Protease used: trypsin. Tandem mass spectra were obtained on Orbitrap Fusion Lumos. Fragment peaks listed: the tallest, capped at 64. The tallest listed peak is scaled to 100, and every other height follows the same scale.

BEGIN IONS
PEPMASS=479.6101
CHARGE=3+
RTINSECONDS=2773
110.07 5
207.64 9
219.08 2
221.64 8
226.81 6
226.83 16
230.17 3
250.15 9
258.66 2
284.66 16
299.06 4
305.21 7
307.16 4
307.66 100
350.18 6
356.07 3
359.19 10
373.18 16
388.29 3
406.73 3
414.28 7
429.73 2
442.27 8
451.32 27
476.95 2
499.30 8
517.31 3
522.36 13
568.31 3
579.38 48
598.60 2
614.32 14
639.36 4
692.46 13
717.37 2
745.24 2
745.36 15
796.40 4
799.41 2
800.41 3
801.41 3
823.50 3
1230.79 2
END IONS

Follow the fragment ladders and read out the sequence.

Converting the precursor at m/z 479.6101 (3+) to neutral mass gives 1435.808 Da.

Stepping through the y ions from the C-terminus, beginning from water plus a proton (19.018):
y1 451.32: +432.30 = K(+304.21)
y2 522.36: +71.04 = A
y3 579.38: +57.02 = G
y4 692.46: +113.08 = L/I
y5 823.50: +131.04 = M
The whole peptide (MH+) lies 613.32 above the last y ion, matching a gap that this step does not resolve

b series | from N-terminus | start H+ (1.007):
b1 442.27: +441.26 = H with the terminal +304.21
b2 499.30: +57.03 = G
b3 614.32: +115.02 = perhaps D
b4 745.36: +131.04 = M

Partial sequence: [TMTpro]-HG[gap 115.02]MLGAK[TMTpro]. Each L may be isoleucine.

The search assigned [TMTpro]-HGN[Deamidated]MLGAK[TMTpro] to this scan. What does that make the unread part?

115.02 = N[Deamidated] (calculated 115.027)
The peptide's calculated mass is 1435.810 Da.

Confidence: 99%
Identified fragments: 451.32 (y1), 522.36 (y2), 579.38 (y3), 692.46 (y4), 823.50 (y5), 442.27 (b1), 221.64 (b1++), 499.30 (b2), 250.15 (b2++), 614.32 (b3), 307.66 (b3++), 745.36 (b4), 373.18 (b4++), 429.73 (b5++), 414.28 (a1), 717.37 (a4), 110.07 (imm. H), 305.21 (intact tag)